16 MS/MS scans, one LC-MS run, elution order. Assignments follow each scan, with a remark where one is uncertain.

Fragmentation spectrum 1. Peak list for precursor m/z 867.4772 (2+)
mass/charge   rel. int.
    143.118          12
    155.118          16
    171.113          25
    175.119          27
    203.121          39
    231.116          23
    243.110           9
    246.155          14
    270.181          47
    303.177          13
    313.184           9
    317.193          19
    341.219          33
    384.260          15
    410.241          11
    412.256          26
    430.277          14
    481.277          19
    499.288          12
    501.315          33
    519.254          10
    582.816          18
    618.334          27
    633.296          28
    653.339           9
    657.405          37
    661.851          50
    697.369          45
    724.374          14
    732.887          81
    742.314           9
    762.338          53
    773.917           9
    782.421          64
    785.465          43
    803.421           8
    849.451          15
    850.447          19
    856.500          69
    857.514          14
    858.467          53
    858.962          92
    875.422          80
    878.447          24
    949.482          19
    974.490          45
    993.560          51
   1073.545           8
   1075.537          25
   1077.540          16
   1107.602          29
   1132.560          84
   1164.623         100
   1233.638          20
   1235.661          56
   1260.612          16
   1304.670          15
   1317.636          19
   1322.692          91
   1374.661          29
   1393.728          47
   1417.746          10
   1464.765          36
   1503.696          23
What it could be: {"GIVAASAGNHAQGVALAAR": "confident, 99%"}
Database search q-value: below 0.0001
Taxon: Akkermansia muciniphila
Observed mass: 1732.940 Da
Interpreted peaks: 1164.623 is y12; 858.962 is precursor-NH3^2; 1322.692 is y14; 732.887 is y16^2; 856.500 is y9; 782.421 is y17^2; 1235.661 is y13; 858.467 is precursor-H2O^2; 993.560 is y10; 661.851 is y14^2; 270.181 is b3; 1393.728 is y15; 697.369 is y15^2; 785.465 is y8; 657.405 is y7; 1464.765 is y16; 341.219 is b4; 501.315 is y5; 1107.602 is y11; 618.334 is y13^2; 175.119 is y1; 412.256 is b5; 171.113 is b2; 878.447 is b10; 1233.638 is b14; 317.193 is y3; 949.482 is b11; 850.447 is a10; 481.277 is b6-H2O; 582.816 is y12^2; 1077.540 is b12; 384.260 is a5; 1304.670 is b15; 430.277 is y4; 246.155 is y2; 143.118 is a2; 499.288 is b6; 1417.746 is b16; 653.339 is y14-NH3^2; 243.110 is int AGN

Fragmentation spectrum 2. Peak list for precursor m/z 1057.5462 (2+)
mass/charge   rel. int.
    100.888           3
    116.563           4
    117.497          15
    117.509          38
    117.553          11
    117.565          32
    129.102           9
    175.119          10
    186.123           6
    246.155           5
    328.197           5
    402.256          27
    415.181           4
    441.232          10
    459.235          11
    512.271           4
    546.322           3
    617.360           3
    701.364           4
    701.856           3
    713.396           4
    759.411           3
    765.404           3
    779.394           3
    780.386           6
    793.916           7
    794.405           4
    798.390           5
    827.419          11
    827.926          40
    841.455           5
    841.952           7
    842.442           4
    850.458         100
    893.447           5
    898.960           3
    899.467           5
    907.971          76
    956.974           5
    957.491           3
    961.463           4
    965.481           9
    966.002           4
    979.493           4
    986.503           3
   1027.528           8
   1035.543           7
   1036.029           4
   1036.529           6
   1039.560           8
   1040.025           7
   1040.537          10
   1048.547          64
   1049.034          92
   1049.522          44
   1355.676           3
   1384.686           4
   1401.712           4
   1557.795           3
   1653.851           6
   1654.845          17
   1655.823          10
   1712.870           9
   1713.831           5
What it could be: {"IADDLGKGNITQEELDRAR": "confident, 99%"}
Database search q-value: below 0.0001
Taxon: Akkermansia muciniphila
Observed mass: 2113.078 Da
Interpreted peaks: 850.458 is y15^2; 1049.034 is precursor-NH3^2; 907.971 is y16^2; 1048.547 is precursor-H2O^2; 402.256 is y3; 175.119 is y1; 965.481 is y17^2; 841.952 is y15-NH3^2; 793.916 is y14^2; 186.123 is int GK; 899.467 is y16-NH3^2; 841.455 is y15-H2O^2; 246.155 is y2; 956.974 is y17-NH3^2; 1401.712 is y12; 701.364 is y12^2; 1384.686 is y12-NH3; 415.181 is b4; 898.960 is y16-H2O^2; 759.411 is y6; 765.404 is y13^2; 1355.676 is b13

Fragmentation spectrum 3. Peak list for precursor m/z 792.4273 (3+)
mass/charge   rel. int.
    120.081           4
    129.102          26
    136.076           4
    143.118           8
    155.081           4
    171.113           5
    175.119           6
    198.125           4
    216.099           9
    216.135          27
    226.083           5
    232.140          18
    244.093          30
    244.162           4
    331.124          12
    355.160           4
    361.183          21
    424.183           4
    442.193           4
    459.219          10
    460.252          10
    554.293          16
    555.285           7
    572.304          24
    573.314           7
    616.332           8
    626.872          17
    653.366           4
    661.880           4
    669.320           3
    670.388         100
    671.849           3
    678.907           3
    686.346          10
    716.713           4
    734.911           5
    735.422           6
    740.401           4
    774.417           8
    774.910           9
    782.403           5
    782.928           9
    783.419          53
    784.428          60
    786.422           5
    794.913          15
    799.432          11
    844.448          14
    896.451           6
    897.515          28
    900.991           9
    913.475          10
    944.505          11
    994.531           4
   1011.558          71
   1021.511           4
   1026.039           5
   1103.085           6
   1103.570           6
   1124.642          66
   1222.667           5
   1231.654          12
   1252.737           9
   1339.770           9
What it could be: {"AVGPYSLVTQQPLGGKAQYGGQR": "fairly confident, 90%"}
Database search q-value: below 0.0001
Taxon: Akkermansia muciniphila
Observed mass: 2374.260 Da
Interpreted peaks: 794.913 is y15^2; 844.448 is y16^2; 1231.654 is y12; 944.505 is y18^2; 900.991 is y17^2; 616.332 is y12^2; 143.118 is a2; 175.119 is y1; 1103.085 is y21^2; 786.422 is precursor-H2O^3; 1026.039 is y19^2; 171.113 is b2; 1021.511 is y10; 716.713 is y20^3; 136.076 is Imm-Y; 671.849 is y13-NH3^2

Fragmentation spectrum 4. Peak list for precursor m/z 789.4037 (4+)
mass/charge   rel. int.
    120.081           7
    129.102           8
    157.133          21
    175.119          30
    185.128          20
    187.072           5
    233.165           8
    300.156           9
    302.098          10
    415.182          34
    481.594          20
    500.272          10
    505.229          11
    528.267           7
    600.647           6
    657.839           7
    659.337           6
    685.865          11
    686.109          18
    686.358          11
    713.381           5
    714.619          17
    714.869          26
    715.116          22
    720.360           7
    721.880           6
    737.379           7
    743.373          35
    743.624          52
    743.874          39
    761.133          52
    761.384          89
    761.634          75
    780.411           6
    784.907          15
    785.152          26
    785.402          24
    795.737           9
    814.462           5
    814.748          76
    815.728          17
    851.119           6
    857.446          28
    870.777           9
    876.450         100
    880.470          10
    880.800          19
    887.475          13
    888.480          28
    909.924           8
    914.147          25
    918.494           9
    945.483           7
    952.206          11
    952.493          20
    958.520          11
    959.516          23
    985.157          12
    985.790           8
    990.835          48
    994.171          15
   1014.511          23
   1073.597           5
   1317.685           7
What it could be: {"IADDLGKGNITQEELDRARNPILNSMDR": "fairly confident, 90%"}
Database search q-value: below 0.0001
Taxon: Akkermansia muciniphila
Observed mass: 3153.586 Da
Interpreted peaks: 876.450 is y23^3; 761.384 is y27^4 13C; 814.748 is y21^3; 761.634 is y27^4 13C2; 743.624 is y26^4 13C; 761.133 is y27^4; 990.835 is y26^3; 743.874 is y26^4 13C2; 743.373 is y26^4; 415.182 is b4; 175.119 is y1; 857.446 is y22^3; 714.869 is y25^4 13C; 785.152 is precursor-NH3^4; 914.147 is y24^3; 785.402 is precursor-NH3^4 13C; 1014.511 is y27^3; 715.116 is y25^4 13C2; 157.133 is a2; 185.128 is b2; 952.493 is y25^3; 481.594 is y12^3; 714.619 is y25^4; 994.171 is b27^3; 784.907 is precursor-H2O^4; 686.358 is y17^3; 500.272 is a5; 302.098 is int ADD; 300.156 is b3; 795.737 is y20^3; 528.267 is b5; 945.483 is y8; 737.379 is b20^3; 721.880 is y12^2; 600.647 is y15^3; 713.381 is b7; 187.072 is int AD

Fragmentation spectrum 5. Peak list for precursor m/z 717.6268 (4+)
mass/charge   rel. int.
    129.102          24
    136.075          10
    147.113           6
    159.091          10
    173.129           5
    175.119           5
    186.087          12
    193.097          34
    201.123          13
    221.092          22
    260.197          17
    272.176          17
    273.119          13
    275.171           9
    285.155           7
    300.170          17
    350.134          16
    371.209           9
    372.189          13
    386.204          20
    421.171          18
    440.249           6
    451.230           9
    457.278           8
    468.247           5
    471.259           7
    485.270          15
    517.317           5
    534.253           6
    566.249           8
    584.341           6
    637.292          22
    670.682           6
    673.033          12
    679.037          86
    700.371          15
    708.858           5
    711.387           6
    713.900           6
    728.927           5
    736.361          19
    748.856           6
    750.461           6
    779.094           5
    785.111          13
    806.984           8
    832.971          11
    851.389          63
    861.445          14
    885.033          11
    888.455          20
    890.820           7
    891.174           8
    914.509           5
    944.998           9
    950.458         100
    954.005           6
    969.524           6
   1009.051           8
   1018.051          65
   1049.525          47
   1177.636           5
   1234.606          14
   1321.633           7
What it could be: {"GYEALWLPGTDHAGIATQVRVEKDLK": "fairly confident, 90%"}
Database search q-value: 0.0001
Taxon: Akkermansia muciniphila
Observed mass: 2866.478 Da
Interpreted peaks: 679.037 is y19^3; 1018.051 is y19^2; 193.097 is a2; 129.102 is y1-H2O; 221.092 is b2; 421.171 is b4; 260.197 is y2; 350.134 is b3; 832.971 is y15^2; 159.091 is Imm-W; 136.075 is Imm-Y; 371.209 is int ALW; 1009.051 is y19-H2O^2; 534.253 is b5; 147.113 is y1; 969.524 is y18^2; 728.927 is y13^2
Further peaks fit a co-eluting peptide: LSGQVVDVADFER/2 at m/z 717.86, with 175.119 is y1; 201.123 is b2; 386.204 is b4; 451.230 is y3; 485.270 is b5; 584.341 is b6; 637.292 is y5; 736.361 is y6; 851.389 is y7; 950.458 is y8; 1049.525 is y9; 1234.606 is y11; 1321.633 is y12

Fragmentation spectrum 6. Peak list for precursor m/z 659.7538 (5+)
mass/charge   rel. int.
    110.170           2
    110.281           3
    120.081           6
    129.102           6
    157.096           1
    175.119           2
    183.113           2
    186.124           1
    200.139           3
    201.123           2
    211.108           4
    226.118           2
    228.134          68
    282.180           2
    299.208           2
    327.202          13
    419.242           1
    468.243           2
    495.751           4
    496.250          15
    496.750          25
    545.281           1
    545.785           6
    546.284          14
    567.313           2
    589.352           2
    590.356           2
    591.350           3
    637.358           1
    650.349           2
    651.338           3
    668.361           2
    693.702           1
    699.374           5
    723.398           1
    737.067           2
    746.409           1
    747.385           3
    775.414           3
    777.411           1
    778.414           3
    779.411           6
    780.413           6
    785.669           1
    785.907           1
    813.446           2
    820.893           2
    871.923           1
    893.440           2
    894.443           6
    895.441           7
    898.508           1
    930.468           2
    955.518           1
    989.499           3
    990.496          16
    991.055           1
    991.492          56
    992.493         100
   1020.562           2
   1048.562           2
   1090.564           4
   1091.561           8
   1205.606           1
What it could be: {"GVPQIEVTFDIDANGILHVSAKDKGTGKEQK": "fairly confident, 90%"}
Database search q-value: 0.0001
Taxon: Akkermansia muciniphila
Observed mass: 3293.733 Da
Interpreted peaks: 120.081 is Imm-F; 129.102 is a2; 699.374 is y20^3; 775.414 is y22^3; 747.385 is y7; 1048.562 is y20^2; 813.446 is y15^2; 737.067 is y21^3; 723.398 is b7; 955.518 is y18^2; 991.055 is y19^2; 637.358 is y18^3; 898.508 is y17^2; 157.096 is b2
Further peaks fit a co-eluting peptide: LNVPDGMGIIMR/2 at m/z 658.35, with 175.119 is y1; 228.134 is b2; 327.202 is b3; 419.242 is y3; 589.352 is y5; 777.411 is y7

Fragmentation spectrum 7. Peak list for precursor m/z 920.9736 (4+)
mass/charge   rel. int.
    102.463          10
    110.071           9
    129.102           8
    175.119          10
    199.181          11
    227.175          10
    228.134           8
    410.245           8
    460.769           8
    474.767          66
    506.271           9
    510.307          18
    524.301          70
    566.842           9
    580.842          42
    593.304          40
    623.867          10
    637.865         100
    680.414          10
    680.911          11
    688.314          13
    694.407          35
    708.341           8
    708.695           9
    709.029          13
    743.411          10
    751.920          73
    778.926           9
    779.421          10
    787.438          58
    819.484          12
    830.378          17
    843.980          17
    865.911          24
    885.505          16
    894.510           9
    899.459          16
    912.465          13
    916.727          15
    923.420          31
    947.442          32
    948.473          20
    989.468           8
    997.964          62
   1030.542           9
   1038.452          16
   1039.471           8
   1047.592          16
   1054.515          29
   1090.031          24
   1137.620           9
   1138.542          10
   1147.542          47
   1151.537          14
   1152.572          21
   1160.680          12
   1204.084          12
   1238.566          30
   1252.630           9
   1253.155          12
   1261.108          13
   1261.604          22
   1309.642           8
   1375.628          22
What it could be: {"LLLERGHEVLNIDALTYAGNIHSLDGSADSPAYR": "confident, 99%"}
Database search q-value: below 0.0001
Taxon: Akkermansia muciniphila
Observed mass: 3679.865 Da
Interpreted peaks: 637.865 is b11^2; 751.920 is b13^2; 524.301 is b9^2; 474.767 is b8^2; 997.964 is y19^2; 787.438 is b14^2; 1147.542 is y22^2; 580.842 is b10^2; 593.304 is y5; 694.407 is b12^2; 947.442 is y18^2; 923.420 is y9; 1238.566 is y12; 1054.515 is y20^2; 865.911 is y17^2; 1090.031 is y21^2; 1375.628 is y13; 1261.604 is y24^2 13C; 843.980 is b15^2; 830.378 is y16^2; 885.505 is b16-H2O^2; 1047.592 is b9; 1038.452 is y10; 916.727 is precursor-NH3^4; 1151.537 is y11; 688.314 is y13^2; 1261.108 is y24^2; 1160.680 is b10; 819.484 is b7; 1204.084 is y23^2; 199.181 is a2; 175.119 is y1; 743.411 is b13-NH3^2; 779.421 is b14-NH3^2 13C; 227.175 is b2; 1138.542 is y22-H2O^2; 778.926 is b14-NH3^2; 894.510 is b16^2; 506.271 is y4; 110.071 is Imm-H; 410.245 is b7^2; 228.134 is int LN; 708.341 is y6

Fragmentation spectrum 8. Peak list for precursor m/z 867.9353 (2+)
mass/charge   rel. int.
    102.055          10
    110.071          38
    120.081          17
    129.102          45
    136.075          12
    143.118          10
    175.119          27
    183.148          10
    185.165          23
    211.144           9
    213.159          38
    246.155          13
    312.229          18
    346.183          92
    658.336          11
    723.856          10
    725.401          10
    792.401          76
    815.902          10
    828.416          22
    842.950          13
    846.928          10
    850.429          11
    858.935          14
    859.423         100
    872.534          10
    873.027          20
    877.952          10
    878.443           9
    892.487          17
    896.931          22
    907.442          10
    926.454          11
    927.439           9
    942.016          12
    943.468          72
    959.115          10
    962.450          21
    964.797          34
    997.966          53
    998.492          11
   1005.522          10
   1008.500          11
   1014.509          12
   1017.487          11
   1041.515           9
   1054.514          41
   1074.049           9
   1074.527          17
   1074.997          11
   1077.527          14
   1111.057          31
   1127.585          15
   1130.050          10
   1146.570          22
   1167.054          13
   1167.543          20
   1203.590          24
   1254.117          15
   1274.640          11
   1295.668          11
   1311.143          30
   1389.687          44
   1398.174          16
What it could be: {"RMLQEAVDALFDNGR": "confident, 99%"}
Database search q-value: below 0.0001
Taxon: Akkermansia muciniphila
Observed mass: 1733.856 Da
Interpreted peaks: 859.423 is precursor-NH3^2; 346.183 is y3; 792.401 is y7; 943.468 is b8; 1389.687 is b12; 175.119 is y1; 120.081 is Imm-F; 1127.585 is b10; 858.935 is precursor-H2O^2; 1077.527 is y10; 1014.509 is b9; 926.454 is b8-NH3; 658.336 is b5; 1274.640 is b11; 102.055 is Imm-E

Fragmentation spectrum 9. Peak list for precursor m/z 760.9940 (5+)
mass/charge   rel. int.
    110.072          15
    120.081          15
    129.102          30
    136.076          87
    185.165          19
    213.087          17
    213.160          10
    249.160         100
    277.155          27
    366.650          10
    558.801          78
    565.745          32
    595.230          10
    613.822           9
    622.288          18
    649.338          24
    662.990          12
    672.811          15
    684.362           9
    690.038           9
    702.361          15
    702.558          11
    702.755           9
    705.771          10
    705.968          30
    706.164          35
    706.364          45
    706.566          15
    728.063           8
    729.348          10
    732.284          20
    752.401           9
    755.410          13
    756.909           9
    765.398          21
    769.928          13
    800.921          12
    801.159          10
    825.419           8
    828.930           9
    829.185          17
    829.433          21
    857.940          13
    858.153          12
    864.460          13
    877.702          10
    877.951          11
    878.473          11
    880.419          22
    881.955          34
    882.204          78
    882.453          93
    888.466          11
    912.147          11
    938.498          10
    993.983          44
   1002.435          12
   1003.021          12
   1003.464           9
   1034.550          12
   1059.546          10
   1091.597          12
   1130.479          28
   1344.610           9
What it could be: {"YLPDLGIAHHTIGNALKPGDLFLTLGAGNVHECGMR": "fairly confident, 90%"}
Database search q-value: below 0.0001
Taxon: Akkermansia muciniphila
Observed mass: 3799.934 Da
Interpreted peaks: 249.160 is a2; 136.076 is Imm-Y; 993.983 is y19^2; 565.745 is y11^2; 1130.479 is y11; 277.155 is b2; 732.284 is y6; 622.288 is y12^2; 672.811 is y13^2; 120.081 is Imm-F; 110.072 is Imm-H; 1002.435 is y9; 662.990 is y19^3; 366.650 is y6^2; 595.230 is y5; 729.348 is y14^2; 1344.610 is y13

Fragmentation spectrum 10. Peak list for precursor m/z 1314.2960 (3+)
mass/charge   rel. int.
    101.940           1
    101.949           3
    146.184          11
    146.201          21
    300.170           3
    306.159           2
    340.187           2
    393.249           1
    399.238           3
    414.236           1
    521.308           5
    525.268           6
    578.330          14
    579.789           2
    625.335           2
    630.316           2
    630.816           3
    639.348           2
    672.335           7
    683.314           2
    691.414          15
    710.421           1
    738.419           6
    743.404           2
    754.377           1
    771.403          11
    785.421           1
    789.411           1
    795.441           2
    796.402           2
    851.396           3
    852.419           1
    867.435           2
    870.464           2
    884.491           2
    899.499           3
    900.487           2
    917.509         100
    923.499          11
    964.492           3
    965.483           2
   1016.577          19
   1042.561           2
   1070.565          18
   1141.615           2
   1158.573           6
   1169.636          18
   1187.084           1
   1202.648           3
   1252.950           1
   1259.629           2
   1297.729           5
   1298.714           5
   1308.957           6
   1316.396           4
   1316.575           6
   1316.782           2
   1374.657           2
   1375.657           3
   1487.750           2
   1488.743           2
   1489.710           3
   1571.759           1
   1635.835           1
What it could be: {"GEAGGITQHIGAYTVDYNGSTLTFLDTPGHAIFTEMR": "fairly confident, 90%"}
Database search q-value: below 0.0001
Taxon: Akkermansia muciniphila
Observed mass: 3939.866 Da
Interpreted peaks: 1158.573 is y10; 630.816 is y11^2 13C; 964.492 is b10; 1375.657 is y12 13C; 851.396 is b9; 630.316 is y11^2; 579.789 is y10^2; 1374.657 is y12; 1259.629 is y11; 867.435 is y7; 1488.743 is y13 13C; 683.314 is y5; 306.159 is y2; 796.402 is y6; 1487.750 is y13

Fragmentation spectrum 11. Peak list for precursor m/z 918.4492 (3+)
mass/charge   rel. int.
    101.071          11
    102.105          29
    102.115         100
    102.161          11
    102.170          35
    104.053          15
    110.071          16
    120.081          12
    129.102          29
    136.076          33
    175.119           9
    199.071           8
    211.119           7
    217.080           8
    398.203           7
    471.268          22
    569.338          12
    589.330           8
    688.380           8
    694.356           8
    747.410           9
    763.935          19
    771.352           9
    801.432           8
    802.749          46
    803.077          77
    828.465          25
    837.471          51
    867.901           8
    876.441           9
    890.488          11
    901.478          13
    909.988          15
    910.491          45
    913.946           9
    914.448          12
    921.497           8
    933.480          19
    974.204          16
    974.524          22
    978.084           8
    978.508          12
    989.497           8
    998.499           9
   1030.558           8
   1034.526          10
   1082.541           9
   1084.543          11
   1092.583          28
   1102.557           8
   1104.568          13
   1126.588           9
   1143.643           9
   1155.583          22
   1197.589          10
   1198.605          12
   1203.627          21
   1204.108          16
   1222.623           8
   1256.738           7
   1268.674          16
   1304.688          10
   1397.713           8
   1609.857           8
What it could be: {"ESMPGMM[Oxidation]DTILNLGLNEKSVEAMVK": "doubtful, 35%", "ESMPGM[Oxidation]MDTILNLGLNEKSVEAMVK": "doubtful, 25%", "other": "tentative, 40%"}
Observed mass: 2752.326 Da
Interpreted peaks, taking the likeliest candidate: 129.102 is y1-H2O; 1203.627 is y22^2; 104.053 is Imm-M; 1304.688 is y12; 1126.588 is y20^2; 921.497 is y17-NH3^2; 217.080 is b2; 199.071 is b2-H2O
Further peaks fit a co-eluting peptide: ARLVELANYLLNREY/2 at m/z 919.00, with 569.338 is b5; 694.356 is y5; 1084.543 is y8; 1155.583 is y9; 1256.738 is b11; 1397.713 is y11; 1609.857 is y13

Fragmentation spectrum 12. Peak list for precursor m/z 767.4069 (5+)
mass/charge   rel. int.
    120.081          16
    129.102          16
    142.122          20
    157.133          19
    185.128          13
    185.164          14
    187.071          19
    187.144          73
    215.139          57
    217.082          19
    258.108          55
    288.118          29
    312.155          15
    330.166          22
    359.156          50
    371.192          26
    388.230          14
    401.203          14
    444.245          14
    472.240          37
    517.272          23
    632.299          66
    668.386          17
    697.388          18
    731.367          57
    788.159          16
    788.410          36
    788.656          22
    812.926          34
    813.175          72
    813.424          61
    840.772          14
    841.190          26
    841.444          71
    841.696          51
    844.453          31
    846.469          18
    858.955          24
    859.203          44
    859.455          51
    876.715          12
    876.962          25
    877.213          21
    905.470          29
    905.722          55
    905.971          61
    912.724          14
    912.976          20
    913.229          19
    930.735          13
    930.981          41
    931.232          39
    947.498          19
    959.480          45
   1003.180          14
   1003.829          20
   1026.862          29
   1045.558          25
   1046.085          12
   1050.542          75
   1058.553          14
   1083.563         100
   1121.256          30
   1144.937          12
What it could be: {"ITDAAIVAAATLSDRYISDRFLPDKAVDLVDEAAAR": "fairly confident, 90%"}
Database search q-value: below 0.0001
Taxon: Akkermansia muciniphila
Observed mass: 3831.998 Da
Interpreted peaks: 1083.563 is y30^3; 1050.542 is y29^3; 187.144 is a2; 632.299 is y6; 215.139 is b2; 731.367 is y7; 258.108 is int DAA; 859.455 is b24^3; 359.156 is int TDAA; 959.480 is y9; 472.240 is b5; 844.453 is y8; 1121.256 is y31^3; 1026.862 is y28^3; 288.118 is int TDA; 371.192 is int DAAI; 517.272 is y5; 330.166 is b3; 120.081 is Imm-F; 312.155 is b3-H2O; 1058.553 is y10; 840.772 is y22^3; 401.203 is b4; 388.230 is y4; 1003.180 is y27^3; 444.245 is a5; 1144.937 is y32^3

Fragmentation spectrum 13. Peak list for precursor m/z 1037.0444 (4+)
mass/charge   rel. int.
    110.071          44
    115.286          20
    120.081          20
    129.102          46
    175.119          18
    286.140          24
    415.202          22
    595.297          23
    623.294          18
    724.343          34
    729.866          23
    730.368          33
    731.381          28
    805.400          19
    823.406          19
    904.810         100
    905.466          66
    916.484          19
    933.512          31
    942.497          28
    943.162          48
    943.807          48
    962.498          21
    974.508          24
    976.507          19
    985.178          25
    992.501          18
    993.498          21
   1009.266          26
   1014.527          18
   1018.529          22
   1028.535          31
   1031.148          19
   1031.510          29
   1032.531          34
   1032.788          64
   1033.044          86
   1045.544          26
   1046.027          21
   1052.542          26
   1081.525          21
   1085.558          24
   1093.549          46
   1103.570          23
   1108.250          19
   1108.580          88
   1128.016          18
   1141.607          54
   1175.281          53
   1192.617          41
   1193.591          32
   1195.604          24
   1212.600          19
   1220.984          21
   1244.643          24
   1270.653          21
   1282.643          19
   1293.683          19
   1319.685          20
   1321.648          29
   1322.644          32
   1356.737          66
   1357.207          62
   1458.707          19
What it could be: {"IWDAHTVGILPDGRTQMFIATHLLHEVTSPQAFGMVR": "fairly confident, 90%"}
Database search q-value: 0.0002
Taxon: Akkermansia muciniphila
Observed mass: 4144.148 Da
Interpreted peaks: 1033.044 is precursor-NH3^4 13C; 905.466 is y8; 1032.788 is precursor-NH3^4; 943.162 is y25^3; 1093.549 is y10; 110.071 is Imm-H; 1192.617 is y11; 724.343 is b6; 1032.531 is precursor-H2O^4; 730.368 is y13^2 13C; 1322.644 is y12 13C; 1321.648 is y12; 1045.544 is y19-NH3^2; 985.178 is b26^3; 286.140 is int TSP; 729.866 is y13^2; 595.297 is a5; 1103.570 is b20-NH3^2; 415.202 is b3; 993.498 is y9 13C; 120.081 is Imm-F; 823.406 is b7; 1108.250 is y30^3; 805.400 is b7-H2O; 1458.707 is y13; 1282.643 is y35^3; 175.119 is y1; 992.501 is y9; 623.294 is b5

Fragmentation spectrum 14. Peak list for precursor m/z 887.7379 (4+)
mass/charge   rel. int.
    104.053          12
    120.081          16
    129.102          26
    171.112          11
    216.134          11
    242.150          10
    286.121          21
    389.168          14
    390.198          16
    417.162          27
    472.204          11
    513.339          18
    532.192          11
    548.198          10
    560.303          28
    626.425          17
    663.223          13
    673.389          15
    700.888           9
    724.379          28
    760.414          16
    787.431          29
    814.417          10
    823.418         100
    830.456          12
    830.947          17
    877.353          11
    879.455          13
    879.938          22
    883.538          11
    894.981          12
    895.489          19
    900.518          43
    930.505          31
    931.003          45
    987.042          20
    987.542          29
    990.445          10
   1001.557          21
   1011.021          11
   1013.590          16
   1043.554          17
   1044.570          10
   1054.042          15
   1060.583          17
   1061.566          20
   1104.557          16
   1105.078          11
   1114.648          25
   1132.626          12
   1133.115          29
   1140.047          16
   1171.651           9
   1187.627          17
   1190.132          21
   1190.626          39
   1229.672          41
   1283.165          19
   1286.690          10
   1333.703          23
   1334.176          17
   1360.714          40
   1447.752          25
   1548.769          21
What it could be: {"SKIALISGITGQDGSFLAEFLIDKGYEVHGILR": "fairly confident, 90%"}
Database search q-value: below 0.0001
Taxon: Akkermansia muciniphila
Observed mass: 3546.922 Da
Interpreted peaks: 931.003 is y16^2 13C; 1190.626 is y21^2 13C; 930.505 is y16^2; 987.542 is y17^2 13C; 1190.132 is y21^2; 987.042 is y17^2; 895.489 is y15^2 13C; 513.339 is b5; 626.425 is b6; 1060.583 is y18^2; 1043.554 is y9; 120.081 is Imm-F; 1132.626 is y20^2; 894.981 is y15^2; 830.456 is y14^2; 216.134 is b2; 1286.690 is y11; 1171.651 is y10

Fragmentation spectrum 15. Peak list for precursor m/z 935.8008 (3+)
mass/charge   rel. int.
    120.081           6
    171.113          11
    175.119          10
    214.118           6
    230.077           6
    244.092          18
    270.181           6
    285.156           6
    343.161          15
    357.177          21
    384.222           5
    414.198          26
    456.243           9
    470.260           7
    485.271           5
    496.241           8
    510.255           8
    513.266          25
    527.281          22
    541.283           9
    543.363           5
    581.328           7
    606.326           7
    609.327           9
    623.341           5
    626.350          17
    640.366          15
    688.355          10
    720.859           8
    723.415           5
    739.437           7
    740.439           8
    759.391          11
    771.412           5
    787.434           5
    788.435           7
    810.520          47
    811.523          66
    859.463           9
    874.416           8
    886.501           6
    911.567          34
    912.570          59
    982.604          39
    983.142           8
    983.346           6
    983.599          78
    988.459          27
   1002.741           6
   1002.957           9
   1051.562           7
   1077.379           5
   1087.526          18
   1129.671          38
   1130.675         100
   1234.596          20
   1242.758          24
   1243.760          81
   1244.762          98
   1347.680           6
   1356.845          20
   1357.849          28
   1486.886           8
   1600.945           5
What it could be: {"NDPEFAKSLLGNATLFVNDAFGTAHR": "fairly confident, 90%"}
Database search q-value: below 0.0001
Taxon: Akkermansia muciniphila
Observed mass: 2804.381 Da
Interpreted peaks: 988.459 is y9; 1234.596 is y11; 1087.526 is y10; 759.391 is y7; 175.119 is y1; 688.355 is y6; 541.283 is y5; 720.859 is b14-H2O^2; 874.416 is y8; 120.081 is Imm-F; 230.077 is b2; 1347.680 is y12
Further peaks fit a co-eluting peptide: VAVNEILFATPAVAAIIR/2 at m/z 934.55, with 171.113 is b2; 270.181 is b3; 384.222 is b4; 513.266 is b5; 543.363 is y5; 626.350 is b6; 739.437 is b7; 810.520 is y8; 886.501 is b8; 911.567 is y9; 982.604 is y10; 1129.671 is y11; 1242.758 is y12

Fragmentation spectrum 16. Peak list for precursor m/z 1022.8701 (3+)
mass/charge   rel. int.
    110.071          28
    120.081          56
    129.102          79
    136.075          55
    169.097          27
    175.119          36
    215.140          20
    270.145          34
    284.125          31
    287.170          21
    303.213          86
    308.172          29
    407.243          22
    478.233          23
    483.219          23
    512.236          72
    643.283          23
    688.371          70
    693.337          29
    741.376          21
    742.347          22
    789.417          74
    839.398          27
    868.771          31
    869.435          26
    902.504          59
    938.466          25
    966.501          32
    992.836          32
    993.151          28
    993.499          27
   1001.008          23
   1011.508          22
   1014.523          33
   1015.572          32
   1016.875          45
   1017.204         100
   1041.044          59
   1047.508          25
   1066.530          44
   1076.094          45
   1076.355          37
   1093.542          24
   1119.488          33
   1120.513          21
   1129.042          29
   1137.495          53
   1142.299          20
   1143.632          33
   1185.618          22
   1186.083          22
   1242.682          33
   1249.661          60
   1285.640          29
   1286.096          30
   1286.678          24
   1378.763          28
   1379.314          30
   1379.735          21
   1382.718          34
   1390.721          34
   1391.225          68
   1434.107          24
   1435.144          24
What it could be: {"KGTPLSLIASVFNQEGTKEFAELMGDKR": "fairly confident, 90%"}
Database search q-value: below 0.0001
Taxon: Akkermansia muciniphila
Observed mass: 3065.588 Da
Interpreted peaks: 1017.204 is precursor-NH3^3; 303.213 is y2; 1391.225 is y25^2 13C; 120.081 is Imm-F; 1016.875 is precursor-H2O^3; 1066.530 is y9; 175.119 is y1; 1390.721 is y25^2; 270.145 is b3-NH3; 1382.718 is b26^2; 1285.640 is y23^2; 1129.042 is y20^2; 169.097 is b2-NH3; 1093.542 is y19^2; 287.170 is b3; 741.376 is y13^2

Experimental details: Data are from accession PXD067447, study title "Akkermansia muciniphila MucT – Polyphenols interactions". The biological source of the sample is Akkermansia muciniphila ATCC BAA-835. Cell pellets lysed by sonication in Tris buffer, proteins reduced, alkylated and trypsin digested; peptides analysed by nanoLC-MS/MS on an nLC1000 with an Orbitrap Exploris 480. Experimental condition: strain: MucT (ATCC BAA-835); material: cells; medium: basal medium; treatment: vehicle control; time: 21 h. The sample was digested using trypsin. Acquisition: HCD on Orbitrap Exploris 480.